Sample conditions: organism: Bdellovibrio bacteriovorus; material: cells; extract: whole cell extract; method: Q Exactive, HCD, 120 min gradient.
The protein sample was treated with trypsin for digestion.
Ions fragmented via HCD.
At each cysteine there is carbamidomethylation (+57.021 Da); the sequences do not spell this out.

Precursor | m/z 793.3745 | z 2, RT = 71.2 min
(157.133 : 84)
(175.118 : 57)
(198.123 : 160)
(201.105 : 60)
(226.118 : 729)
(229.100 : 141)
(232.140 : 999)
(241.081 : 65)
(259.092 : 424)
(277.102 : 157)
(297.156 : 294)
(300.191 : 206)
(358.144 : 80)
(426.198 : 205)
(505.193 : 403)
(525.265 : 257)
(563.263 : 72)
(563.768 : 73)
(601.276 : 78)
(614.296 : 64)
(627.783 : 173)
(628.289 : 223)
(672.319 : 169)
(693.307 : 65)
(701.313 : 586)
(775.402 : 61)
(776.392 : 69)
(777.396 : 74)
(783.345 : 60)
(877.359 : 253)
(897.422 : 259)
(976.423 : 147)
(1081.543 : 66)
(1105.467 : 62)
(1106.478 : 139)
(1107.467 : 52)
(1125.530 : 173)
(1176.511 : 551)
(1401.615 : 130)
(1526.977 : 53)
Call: LAPQAEVKDEPMEE - secure, 99%
Calculated monoisotopic mass: 1584.7341 Da
Error: +0.2 ppm
Observed mass: 1584.734 Da
Labelled peaks:
(157.133 : 84) "a2"
(175.118 : 57) "unknown"
(198.123 : 160) "unknown"
(201.105 : 60) "unknown"
(226.118 : 729) "unknown"
(229.100 : 141) "unknown"
(232.140 : 999) "unknown"
(241.081 : 65) "unknown"
(259.092 : 424) "y2-H2O"
(277.102 : 157) "y2"
(297.156 : 294) "internal APQ"
(300.191 : 206) "unknown"
(358.144 : 80) "internal EPM"
(426.198 : 205) "internal PQAE"
(505.193 : 403) "y4"
(525.265 : 257) "internal PQAEV"
(563.263 : 72) "unknown"
(563.768 : 73) "unknown"
(601.276 : 78) "unknown"
(614.296 : 64) "unknown"
(627.783 : 173) "unknown"
(628.289 : 223) "unknown"
(672.319 : 169) "unknown"
(693.307 : 65) "unknown"
(701.313 : 586) "y12^2"
(775.402 : 61) "unknown"
(776.392 : 69) "unknown"
(777.396 : 74) "unknown"
(783.345 : 60) "unknown"
(877.359 : 253) "y7"
(897.422 : 259) "unknown"
(976.423 : 147) "y8"
(1081.543 : 66) "b10"
(1105.467 : 62) "y9"
(1106.478 : 139) "unknown"
(1107.467 : 52) "unknown"
(1125.530 : 173) "unknown"
(1176.511 : 551) "y10"
(1401.615 : 130) "y12"
(1526.977 : 53) "unknown"